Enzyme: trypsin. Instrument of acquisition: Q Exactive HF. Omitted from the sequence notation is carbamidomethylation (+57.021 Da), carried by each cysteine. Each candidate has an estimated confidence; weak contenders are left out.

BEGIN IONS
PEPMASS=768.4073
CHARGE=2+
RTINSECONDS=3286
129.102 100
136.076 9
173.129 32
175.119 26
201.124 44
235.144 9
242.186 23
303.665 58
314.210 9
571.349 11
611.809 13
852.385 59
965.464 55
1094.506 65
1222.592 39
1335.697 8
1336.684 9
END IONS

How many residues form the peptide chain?
Peptide length = 13 residues.

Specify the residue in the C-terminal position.
Arginine (R)

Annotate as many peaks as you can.
175.119 y1 +R, 852.385 y7, 965.464 y8 +I, 1094.506 y9 +E, 1222.592 y10 +K, 611.809 y10^2+, 1335.697 y11 +I, 201.124 b2 +SI, 314.210 b3 +I, 571.349 b5 +KE, 173.129 a2, 242.186 int IK

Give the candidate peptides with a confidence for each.
SIIKEIGTQEFDR
ID confidence: 99%

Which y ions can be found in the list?
y1, y7, y8, y9, y10 and y11.

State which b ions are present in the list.
b2, b3 and b5.

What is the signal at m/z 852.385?
At m/z 852.385 the ion is y7, which denotes the last 7 residues (GTQEFDR), charge 1+.

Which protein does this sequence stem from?
Peptidyl-tRNA hydrolase (pth, Q8DWN5), residues 118 to 130.